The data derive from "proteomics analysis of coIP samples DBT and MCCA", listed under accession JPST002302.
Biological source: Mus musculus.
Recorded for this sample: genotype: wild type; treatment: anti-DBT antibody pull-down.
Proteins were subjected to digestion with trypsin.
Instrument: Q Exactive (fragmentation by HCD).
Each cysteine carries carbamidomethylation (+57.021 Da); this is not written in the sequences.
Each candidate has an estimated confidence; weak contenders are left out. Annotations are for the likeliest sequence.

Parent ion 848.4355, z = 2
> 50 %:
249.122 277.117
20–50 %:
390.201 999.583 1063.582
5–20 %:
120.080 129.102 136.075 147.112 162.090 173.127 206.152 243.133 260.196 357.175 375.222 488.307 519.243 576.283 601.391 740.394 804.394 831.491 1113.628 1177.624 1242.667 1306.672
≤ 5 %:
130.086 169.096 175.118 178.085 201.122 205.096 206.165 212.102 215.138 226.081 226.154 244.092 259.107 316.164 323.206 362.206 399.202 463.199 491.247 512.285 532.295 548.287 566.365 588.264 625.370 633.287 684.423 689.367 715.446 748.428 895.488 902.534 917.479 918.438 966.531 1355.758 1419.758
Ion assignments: [(147.112, "y(1)"), (260.196, "y(2)"), (375.222, "y(3)"), (488.307, "y(4)"), (601.391, "y(5)"), (748.428, "y(6)"), (895.488, "y(7)"), (966.531, "y(8)"), (1063.582, "y(9)"), (532.295, "y(9)++"), (1177.624, "y(10)"), (1306.672, "y(11)"), (1419.758, "y(12)"), (277.117, "b(2)"), (390.201, "b(3)"), (519.243, "b(4)"), (633.287, "b(5)"), (129.102, "y(1)-H2O"), (130.086, "y(1)-NH3"), (684.423, "y(6)-CH4SO"), (831.491, "y(7)-CH4SO"), (902.534, "y(8)-CH4SO"), (999.583, "y(9)-CH4SO"), (1113.628, "y(10)-CH4SO"), (1242.667, "y(11)-CH4SO"), (1355.758, "y(12)-CH4SO"), (259.107, "b(2)-H2O"), (249.122, "a(2)"), (362.206, "a(3)"), (491.247, "a(4)"), (169.096, "internal-PA"), (212.102, "internal-NP"), (215.138, "internal-LE-CO"), (226.081, "internal-EN-H2O"), (243.133, "internal-LE"), (244.092, "internal-EN"), (316.164, "internal-PAF"), (357.175, "internal-LEN"), (463.199, "internal-PAFM[Oxidation]"), (576.283, "internal-PAFM[Oxidation]L"), (689.367, "internal-PAFM[Oxidation]LL"), (120.080, "immonium F"), (136.075, "immonium Y")]
Putative peptide: [Delta:H(2)C(2)]-SYLENPAFM[Oxidation]LLDLK
ID confidence: 0.85
Modified residues: an acetaldehyde adduct on the N-terminus and oxidation on M9 | Precursor mass error: -1.5 ppm | Backbone bonds with an ion: 12 of 13 | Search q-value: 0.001 | Source protein: Lipoamide acyltransferase component of branched-chain alpha-keto acid dehydrogenase complex, mitochondrial (Dbt, P53395) | Taxon: Mus musculus | Measured neutral mass: 1694.856 Da | Stretches of unproven order: S1-Y2